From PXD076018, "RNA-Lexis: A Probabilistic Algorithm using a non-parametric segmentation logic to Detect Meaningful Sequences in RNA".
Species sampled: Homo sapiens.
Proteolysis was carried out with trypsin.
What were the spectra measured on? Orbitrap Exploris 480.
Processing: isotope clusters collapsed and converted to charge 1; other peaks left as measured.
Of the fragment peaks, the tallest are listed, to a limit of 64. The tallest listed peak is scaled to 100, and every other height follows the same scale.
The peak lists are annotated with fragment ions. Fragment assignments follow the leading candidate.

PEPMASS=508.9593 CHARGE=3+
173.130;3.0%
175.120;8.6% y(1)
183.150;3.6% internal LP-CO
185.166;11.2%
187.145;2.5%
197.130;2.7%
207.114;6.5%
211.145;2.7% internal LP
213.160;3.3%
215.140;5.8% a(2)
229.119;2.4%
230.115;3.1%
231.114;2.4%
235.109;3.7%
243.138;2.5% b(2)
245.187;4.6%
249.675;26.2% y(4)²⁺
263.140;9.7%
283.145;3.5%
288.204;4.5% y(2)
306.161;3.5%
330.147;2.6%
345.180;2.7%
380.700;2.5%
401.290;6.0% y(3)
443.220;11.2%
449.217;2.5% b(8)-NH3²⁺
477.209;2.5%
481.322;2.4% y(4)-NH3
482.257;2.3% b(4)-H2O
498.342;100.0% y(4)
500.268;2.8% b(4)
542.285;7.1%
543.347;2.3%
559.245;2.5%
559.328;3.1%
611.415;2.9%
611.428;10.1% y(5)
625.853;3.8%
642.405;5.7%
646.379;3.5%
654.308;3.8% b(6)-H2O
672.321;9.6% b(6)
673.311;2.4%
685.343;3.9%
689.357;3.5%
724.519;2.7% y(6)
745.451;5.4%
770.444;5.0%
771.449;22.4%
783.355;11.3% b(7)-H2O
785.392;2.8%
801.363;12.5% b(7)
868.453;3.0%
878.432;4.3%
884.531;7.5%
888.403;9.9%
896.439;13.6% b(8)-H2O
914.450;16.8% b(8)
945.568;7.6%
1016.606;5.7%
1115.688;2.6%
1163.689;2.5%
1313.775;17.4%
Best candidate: ELKEN(deam)GELLPILR [95%]
Formula: C68H117N17O22; Calculated mass: 1523.8559 Da; Matched intensity: 53%; Bonds covered: 9 of 12; Protein match: Glutaredoxin-3 (GLRX3, O76003); Location: 320-332; Measured neutral mass: 1523.856 Da